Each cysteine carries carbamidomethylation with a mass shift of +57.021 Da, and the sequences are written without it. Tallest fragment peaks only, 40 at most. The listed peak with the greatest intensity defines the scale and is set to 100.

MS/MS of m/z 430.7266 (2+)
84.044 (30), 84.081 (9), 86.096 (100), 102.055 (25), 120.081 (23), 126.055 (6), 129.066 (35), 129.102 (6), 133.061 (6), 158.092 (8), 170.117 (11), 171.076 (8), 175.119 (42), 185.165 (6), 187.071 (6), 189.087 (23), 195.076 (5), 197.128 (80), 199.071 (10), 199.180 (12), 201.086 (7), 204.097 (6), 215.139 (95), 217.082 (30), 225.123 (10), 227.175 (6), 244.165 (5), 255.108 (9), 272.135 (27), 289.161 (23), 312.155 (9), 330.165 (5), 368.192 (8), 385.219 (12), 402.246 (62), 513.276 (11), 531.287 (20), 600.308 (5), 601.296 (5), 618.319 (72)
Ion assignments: 175.119 = y1 +R | 289.161 = y2 +N | 402.246 = y3 +L | 531.287 = y4 +E | 618.319 = y5 +S | 330.165 = b3 +EIS | 158.092 = y1-NH3 | 272.135 = y2-NH3 | 385.219 = y3-NH3 | 513.276 = y4-H2O | 600.308 = y5-H2O | 601.296 = y5-NH3 | 225.123 = b2-H2O | 312.155 = b3-H2O | 102.055 = a1 | 215.139 = a2 | 189.087 = int SE-CO | 199.071 = int SE-H2O | 217.082 = int SE | 84.044 = imm. E-H2O | 86.096 = imm. L/I
Candidates:
#1 EISELNR: 99%
Modifications: none
Molecular formula: C35H61N11O14
Monoisotopic mass: 859.4399 Da
Mass error: -1.5 ppm
Intensity explained: 71%
Cleavages seen: 5 of 6
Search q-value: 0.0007
Measured neutral mass: 859.439 Da
Specificity: one end was not made by the enzyme

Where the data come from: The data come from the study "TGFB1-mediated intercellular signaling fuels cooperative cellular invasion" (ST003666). Biological source: Homo sapiens. Experimental condition: material: conditioned medium; strain: follower subpopulation. Digestion protease: trypsin. Fragmentation was carried out by HCD, with Thermo Orbitrap Fusion Lumos Tribrid as the instrument.